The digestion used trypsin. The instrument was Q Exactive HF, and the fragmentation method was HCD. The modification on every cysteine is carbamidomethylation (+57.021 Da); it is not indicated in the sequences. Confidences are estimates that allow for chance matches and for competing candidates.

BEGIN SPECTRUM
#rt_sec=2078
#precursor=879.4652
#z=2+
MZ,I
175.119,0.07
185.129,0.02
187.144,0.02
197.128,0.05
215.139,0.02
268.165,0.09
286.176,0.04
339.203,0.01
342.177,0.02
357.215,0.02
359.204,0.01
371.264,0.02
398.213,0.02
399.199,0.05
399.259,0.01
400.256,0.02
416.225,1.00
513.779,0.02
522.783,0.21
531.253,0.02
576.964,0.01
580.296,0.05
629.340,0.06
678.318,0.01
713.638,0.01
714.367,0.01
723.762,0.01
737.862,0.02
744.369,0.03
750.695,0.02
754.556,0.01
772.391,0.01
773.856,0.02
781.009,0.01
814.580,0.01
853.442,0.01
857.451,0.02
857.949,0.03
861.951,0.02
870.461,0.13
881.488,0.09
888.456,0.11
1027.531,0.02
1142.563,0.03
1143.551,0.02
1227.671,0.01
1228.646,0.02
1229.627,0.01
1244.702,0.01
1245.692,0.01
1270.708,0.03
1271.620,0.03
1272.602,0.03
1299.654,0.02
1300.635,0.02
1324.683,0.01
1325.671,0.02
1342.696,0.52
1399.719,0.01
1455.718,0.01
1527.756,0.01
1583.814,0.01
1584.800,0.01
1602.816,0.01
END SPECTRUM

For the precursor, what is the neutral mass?
Take the m/z, subtract 1.00728, multiply what remains by 2, and you get 1756.916 Da.

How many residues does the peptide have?
A total of 16 residues.

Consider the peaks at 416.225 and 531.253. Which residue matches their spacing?
A residue mass of 115.027, that of aspartate (D), matches the observed gap of 115.028.

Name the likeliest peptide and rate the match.
LTALAEDRPLFDGPSR (0.99)

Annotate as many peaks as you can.
175.119: y1; 185.129: int. AL; 187.144: a2; 197.128: b2-H2O; 215.139: b2; 268.165: b3-H2O; 286.176: b3; 342.177: y3-NH3; 357.215: int. TALA; 359.204: y3; 371.264: a4; 398.213: y4-H2O; 399.199: y4-NH3; 399.259: b4; 416.225: y4; 513.779: y9-H2O^2+; 522.783: y9^2+; 531.253: y5; 580.296: y10^2+; 678.318: y6; 714.367: b7; 772.391: y14^2+; 853.442: b8-NH3; 870.461: b8; 888.456: y8; 1027.531: y9-NH3; 1142.563: y10-NH3; 1227.671: b11; 1324.683: b12-H2O; 1325.671: b12-NH3; 1342.696: b12; 1399.719: b13; 1455.718: y13-NH3; 1583.814: b15

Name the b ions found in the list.
b2, b3, b4, b7, b8, b11, b12, b13 and b15.

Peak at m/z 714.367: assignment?
m/z 714.367 is labelled b7, which refers to the first 7 residues (LTALAED), charge 1+.

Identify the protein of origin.
Pre-mRNA cleavage complex 2 protein Pcf11 (PCF11, O94913), residues 742 to 757.